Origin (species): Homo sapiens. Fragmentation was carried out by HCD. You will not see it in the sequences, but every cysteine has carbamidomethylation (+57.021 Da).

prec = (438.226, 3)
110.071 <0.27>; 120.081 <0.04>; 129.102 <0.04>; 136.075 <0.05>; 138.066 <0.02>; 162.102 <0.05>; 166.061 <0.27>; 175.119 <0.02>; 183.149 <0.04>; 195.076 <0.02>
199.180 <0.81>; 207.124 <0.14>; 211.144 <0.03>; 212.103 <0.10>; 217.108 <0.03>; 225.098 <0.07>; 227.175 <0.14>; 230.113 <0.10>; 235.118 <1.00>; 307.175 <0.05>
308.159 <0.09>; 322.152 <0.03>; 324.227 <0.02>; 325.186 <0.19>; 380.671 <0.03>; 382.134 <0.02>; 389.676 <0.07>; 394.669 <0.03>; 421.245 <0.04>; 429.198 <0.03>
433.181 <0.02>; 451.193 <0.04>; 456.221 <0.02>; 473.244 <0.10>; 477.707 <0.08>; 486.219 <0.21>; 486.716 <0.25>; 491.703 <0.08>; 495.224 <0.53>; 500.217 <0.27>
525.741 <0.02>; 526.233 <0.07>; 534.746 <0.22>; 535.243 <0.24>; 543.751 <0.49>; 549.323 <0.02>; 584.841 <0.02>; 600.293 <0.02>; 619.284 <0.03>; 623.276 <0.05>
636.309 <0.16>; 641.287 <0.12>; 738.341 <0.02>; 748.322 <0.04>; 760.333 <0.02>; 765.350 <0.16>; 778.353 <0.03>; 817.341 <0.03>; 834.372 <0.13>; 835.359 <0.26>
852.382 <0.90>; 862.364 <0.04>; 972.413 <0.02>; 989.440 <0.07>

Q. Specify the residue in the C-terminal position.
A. N, that is, asparagine.

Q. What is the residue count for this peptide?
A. 11 amino acid residues.

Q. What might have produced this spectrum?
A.
1. LLPHSEYSRPN [99%]

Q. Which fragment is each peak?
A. int PH (235.118) | y7 (852.382) | a2 (199.180) | y8^2 (495.224) | y9^2 (543.751) | H immonium (110.071) | y7-NH3 (835.359) | y8-NH3^2 (486.716) | y9-H2O^2+i (535.243) | y9-H2O^2 (534.746) | y8-H2O^2 (486.219) | y5 (636.309) | y6 (765.350) | b2 (227.175) | int PH-CO (207.124) | y7-H2O (834.372) | y2-H2O (212.103) | y4 (473.244) | y2 (230.113) | y8 (989.440) | int HS (225.098) | Y immonium (136.075) | int LP-CO (183.149) | y6-NH3 (748.322) | int PHSE (451.193) | int LP (211.144) | y5-NH3 (619.284) | int PHS (322.152) | y10^2 (600.293) | y4-NH3 (456.221) | y8-NH3 (972.413) | b3 (324.227)

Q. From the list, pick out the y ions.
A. y2, y4, y5, y6, y7, y8, y9 and y10.